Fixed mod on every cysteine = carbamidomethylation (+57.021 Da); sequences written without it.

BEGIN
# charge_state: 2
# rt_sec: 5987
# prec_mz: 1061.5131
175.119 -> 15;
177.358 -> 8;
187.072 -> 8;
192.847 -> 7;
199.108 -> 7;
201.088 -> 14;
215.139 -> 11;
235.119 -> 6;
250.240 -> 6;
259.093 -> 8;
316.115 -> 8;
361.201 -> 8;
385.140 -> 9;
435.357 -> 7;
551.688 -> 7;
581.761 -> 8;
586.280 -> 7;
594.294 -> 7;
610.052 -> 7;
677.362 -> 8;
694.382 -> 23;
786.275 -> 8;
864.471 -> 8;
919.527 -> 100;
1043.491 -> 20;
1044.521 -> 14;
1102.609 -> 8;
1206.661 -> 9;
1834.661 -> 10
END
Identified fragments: y7 (919.53); y5 (694.38); y1 (175.12); int AE (201.09); int IT (215.14); y10 (1206.66); y2 (361.20); int EE (259.09); y5-NH3 (677.36); int GEE (316.12); int GE (187.07); int PH (235.12)
Ranking: {"AAEESGEEITADPKPHVWR": "90%"}
Modified residues: none | Chemical formula: C92H140N26O32 | Error: -0.5 ppm | Intensity explained: 59% | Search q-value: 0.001 | Protein match: Flagellar radial spoke protein 1 (RSP1, Q27YU0) | Taxon: Chlamydomonas reinhardtii | Measured neutral mass: 2121.012 Da

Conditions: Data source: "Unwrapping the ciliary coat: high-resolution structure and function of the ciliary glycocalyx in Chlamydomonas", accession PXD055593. Sample origin: Chlamydomonas reinhardtii. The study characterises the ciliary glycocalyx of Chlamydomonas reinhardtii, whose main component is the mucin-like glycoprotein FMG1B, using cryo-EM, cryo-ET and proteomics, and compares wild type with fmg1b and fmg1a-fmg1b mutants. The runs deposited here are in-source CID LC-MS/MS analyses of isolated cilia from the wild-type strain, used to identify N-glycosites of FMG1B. The peptides result from digestion with trypsin. Fragmentation was carried out by HCD, with Q Exactive HF as the instrument.